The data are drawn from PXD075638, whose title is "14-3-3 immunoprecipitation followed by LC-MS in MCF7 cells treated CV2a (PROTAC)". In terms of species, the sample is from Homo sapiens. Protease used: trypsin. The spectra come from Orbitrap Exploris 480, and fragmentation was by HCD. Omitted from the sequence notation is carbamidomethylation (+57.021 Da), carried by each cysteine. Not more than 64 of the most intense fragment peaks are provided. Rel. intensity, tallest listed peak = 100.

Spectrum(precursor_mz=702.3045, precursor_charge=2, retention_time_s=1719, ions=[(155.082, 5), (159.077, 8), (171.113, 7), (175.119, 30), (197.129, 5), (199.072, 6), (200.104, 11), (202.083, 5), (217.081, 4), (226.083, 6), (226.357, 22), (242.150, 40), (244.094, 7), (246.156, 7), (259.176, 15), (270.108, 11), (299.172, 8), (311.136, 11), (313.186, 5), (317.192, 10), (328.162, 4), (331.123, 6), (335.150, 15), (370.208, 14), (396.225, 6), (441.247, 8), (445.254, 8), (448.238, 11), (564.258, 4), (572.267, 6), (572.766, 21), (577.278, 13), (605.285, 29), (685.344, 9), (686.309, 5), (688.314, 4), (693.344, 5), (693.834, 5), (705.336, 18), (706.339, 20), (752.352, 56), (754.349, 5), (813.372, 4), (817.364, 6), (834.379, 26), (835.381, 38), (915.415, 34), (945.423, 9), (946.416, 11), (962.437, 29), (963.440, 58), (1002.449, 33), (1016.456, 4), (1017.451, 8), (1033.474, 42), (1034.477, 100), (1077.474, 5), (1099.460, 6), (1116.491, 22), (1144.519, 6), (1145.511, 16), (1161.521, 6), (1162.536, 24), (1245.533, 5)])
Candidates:
- ASENSYFCQAAR: 0.99
Elemental formula: C58H86N18O21S; Theoretical neutral mass: 1402.5936 Da; Intensity explained: 27%; Bonds covered: 10 of 11; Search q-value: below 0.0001; From protein: Probable E3 ubiquitin-protein ligase HECTD4 (HECTD4, Q9Y4D8); Location: 3600-3611; Taxon: Homo sapiens; Residues whose order the peaks leave open: A1-S2
Fragment matches: 159.077 is b2, 175.119 is y1, 246.156 is y2, 270.108 is b3-18, 317.192 is y3, 331.123 is int SEN, 445.254 is y4, 605.285 is y5, 752.352 is y6, 915.415 is y7, 1002.449 is y8, 1099.460 is y9-17, 1116.491 is y9, 1245.533 is y10
Another precursor seems to contribute: AGLQAQEQELCR, charge 2, m/z 701.84; its peaks: 242.150 is b3, 335.150 is y2, 370.208 is b4, 441.247 is b5, 448.238 is y3, 577.278 is y4, 705.336 is y5, 834.379 is y6, 962.437 is y7, 1033.474 is y8